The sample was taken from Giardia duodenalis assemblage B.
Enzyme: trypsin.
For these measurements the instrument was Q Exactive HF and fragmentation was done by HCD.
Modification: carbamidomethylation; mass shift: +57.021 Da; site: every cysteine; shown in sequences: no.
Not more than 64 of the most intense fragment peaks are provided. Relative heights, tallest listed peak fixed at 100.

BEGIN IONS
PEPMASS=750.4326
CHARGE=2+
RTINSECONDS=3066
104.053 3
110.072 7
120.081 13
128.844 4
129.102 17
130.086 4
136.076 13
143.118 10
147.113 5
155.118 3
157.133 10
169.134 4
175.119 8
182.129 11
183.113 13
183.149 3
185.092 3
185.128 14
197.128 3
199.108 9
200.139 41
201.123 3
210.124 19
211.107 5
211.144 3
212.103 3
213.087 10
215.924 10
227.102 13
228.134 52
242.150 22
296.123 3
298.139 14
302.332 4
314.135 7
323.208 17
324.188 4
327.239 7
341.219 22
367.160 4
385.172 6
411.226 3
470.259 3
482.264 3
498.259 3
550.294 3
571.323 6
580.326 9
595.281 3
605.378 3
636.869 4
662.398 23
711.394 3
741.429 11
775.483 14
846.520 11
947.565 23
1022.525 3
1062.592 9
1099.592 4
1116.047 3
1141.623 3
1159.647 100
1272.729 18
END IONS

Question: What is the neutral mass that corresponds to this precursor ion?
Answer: Using (m/z − 1.00728) × 2, the mass is 1498.851 Da.

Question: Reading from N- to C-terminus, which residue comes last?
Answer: Arginine [R].

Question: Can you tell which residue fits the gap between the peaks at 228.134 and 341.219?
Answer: Spacing 113.085 -> leucine or isoleucine (L/I), residue mass 113.084.

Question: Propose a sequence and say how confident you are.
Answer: QVLPDTAIGGFILR - 99%

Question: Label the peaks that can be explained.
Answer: 1159.647 (y11) | 228.134 (b2) | 200.139 (a2) | 662.398 (y6) | 947.565 (y9) | 242.150 (int. AIG) | 341.219 (b3) | 210.124 (b2-H2O) | 1272.729 (y12) | 323.208 (b3-H2O) | 775.483 (y7) | 185.128 (int. AI) | 120.081 (imm F) | 846.520 (y8) | 741.429 (p-H2O++) | 157.133 (int. AI-CO) | 213.087 (int. PD) | 580.326 (y11++) | 1062.592 (y10) | 175.119 (y1) | 314.135 (int. PDT) | 385.172 (int. PDTA) | 571.323 (y11-H2O++) | 211.107 (b2-NH3) | 636.869 (y12++) | 324.188 (b3-NH3) | 498.259 (int. PDTAI) | 183.149 (int. LP-CO) | 605.378 (y5) | 296.123 (int. PDT-H2O) | 211.144 (int. LP) | 185.092 (int. PD-CO)

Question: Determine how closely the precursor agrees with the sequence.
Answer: Expected m/z 750.4327; deviation -0.1 ppm.